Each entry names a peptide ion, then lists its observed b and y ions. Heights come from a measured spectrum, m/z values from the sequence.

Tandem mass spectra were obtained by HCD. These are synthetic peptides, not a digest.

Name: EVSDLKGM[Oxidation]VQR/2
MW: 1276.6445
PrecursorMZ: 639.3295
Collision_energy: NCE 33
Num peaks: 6
175.119 999 y1+
229.118 416 b2+
367.703 371 y6++
431.177 375 b4+
525.274 335 y9++
606.303 904 y5+

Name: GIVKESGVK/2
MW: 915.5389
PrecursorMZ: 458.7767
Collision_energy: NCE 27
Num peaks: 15
147.113 632 y1+
171.113 465 b2+
246.181 38 y2+
270.181 114 b3+
324.190 110 y6++
373.724 999 y7++
390.235 160 y4+
430.266 43 y8++
519.277 395 y5+
527.319 56 b5+
614.351 47 b6+
647.372 800 y6+
671.372 149 b7+
746.441 831 y7+
770.441 323 b8+

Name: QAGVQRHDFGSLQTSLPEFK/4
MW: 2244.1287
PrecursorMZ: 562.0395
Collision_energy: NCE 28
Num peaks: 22
147.113 89 y1+
200.103 20 b2+
260.642 160 y4++
294.181 235 y2+
411.224 36 y7++
423.224 29 y3+
432.886 24 b12+++
475.573 79 b13+++
509.255 31 b14+++
520.277 999 y4+
548.768 369 b10++
592.284 263 b11++
633.361 167 y5+
648.826 385 b12++
677.356 64 y12++
700.348 34 b19+++
712.855 203 b13++
720.393 303 y6+
763.379 87 b14++
806.895 75 b15++
821.440 484 y7+
863.437 34 b16++

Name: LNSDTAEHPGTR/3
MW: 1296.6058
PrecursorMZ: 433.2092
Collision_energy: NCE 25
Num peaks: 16
175.119 35 y1+
215.624 30 y4++
228.134 131 b2+
284.154 32 y5++
315.166 16 b3+
348.675 27 y6++
384.193 68 y7++
430.241 284 y4+
434.717 233 y8++
492.231 107 y9++
535.747 999 y10++
567.300 92 y5+
592.768 489 y11++
696.342 53 y6+
767.379 48 y7+
868.427 29 y8+

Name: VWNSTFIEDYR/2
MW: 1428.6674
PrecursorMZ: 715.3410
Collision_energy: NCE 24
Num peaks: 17
175.119 37 y1+
286.155 518 b2+
338.182 196 y2+
400.198 129 b3+
453.209 79 y3+
487.230 26 b4+
582.252 140 y4+
588.278 28 b5+
665.807 109 y10++
695.336 184 y5+
735.346 35 b6+
842.404 314 y6+
943.452 238 y7+
1030.484 322 y8+
1092.500 24 b9+
1144.527 999 y9+
1330.606 41 y10+

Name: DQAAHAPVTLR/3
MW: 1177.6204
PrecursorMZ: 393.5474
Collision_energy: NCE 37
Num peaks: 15
175.119 405 y1+
244.093 134 b2+
288.203 136 y2+
293.190 81 y5++
315.130 52 b3+
389.251 488 y3+
397.238 46 y7++
432.756 12 y8++
488.319 214 y4+
523.226 21 b5+
585.372 999 y5+
594.263 14 b6+
656.409 464 y6+
793.468 33 y7+
864.505 12 y8+

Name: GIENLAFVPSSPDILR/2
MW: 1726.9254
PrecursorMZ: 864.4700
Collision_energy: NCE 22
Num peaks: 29
171.113 16 b2+
175.119 15 y1+
288.203 16 y2+
300.155 12 b3+
401.287 10 y3+
414.198 41 b4+
442.745 1 y8++
516.314 1 y4+
527.282 146 b5+
598.320 127 b6+
613.367 42 y5+
657.874 1 y12++
700.399 26 y6+
714.896 7 y13++
745.388 117 b7+
779.417 8 y14++
787.431 19 y7+
844.456 348 b8+
884.484 999 y8+
941.509 6 b9+
983.552 183 y9+
1028.541 3 b10+
1115.573 7 b11+
1130.620 172 y10+
1201.658 124 y11+
1314.742 10 y12+
1428.785 4 y13+
1440.737 2 b14+
1553.821 2 b15+